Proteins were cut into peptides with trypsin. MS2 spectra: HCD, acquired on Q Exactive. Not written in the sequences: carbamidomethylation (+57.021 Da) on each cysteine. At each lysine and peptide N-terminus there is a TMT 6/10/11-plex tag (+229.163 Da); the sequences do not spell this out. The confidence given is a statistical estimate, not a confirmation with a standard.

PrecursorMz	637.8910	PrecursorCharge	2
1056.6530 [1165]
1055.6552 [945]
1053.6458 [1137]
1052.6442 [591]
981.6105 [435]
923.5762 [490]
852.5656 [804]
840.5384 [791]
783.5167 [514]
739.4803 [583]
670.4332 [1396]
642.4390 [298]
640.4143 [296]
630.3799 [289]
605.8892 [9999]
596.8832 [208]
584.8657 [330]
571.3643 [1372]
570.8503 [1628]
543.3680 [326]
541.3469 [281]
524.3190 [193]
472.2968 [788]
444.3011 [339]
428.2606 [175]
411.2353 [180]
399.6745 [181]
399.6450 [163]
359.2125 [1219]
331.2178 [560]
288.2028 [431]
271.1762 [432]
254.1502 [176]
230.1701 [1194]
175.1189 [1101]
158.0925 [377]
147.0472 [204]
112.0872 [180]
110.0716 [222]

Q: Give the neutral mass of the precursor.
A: M = (m/z − 1.00728) × 2 = 1273.767 Da.

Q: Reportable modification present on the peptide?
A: Yes, the peptide carries oxidation on M7.

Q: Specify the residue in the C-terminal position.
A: That is arginine (R).

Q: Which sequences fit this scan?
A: EIVVLGM[Oxidation]LR
Reliability: firm

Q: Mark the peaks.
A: 112.0872: imm(R-NH3); 158.0925: y_1-NH3; 175.1189: y_1; 230.1701: intact tag; 271.1762: y_2-NH3; 288.2028: y_2; 331.2178: a_1; 359.2125: b_1; 428.2606: y_4-CH4SO; 444.3011: a_2; 472.2968: b_2; 541.3469: y_5-CH4SO; 543.3680: a_3; 571.3643: b_3; 605.8892: precursor-CH4SO^2; 640.4143: y_6-CH4SO; 642.4390: a_4; 670.4332: b_4; 739.4803: y_7-CH4SO; 783.5167: b_5; 840.5384: b_6; 852.5656: y_8-CH4SO; 923.5762: b_7-CH4SO

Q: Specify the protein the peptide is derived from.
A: EH domain binding protein 1-like 1 (Ehbp1l1, A0A8I5ZY32), residues 640 to 648.

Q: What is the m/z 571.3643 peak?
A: Peak m/z 571.3643 -> b_3: the first 3 residues (EIV), charge 1+.

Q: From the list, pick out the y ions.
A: y1 and y2.

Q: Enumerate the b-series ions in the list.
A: b1, b2, b3, b4, b5 and b6.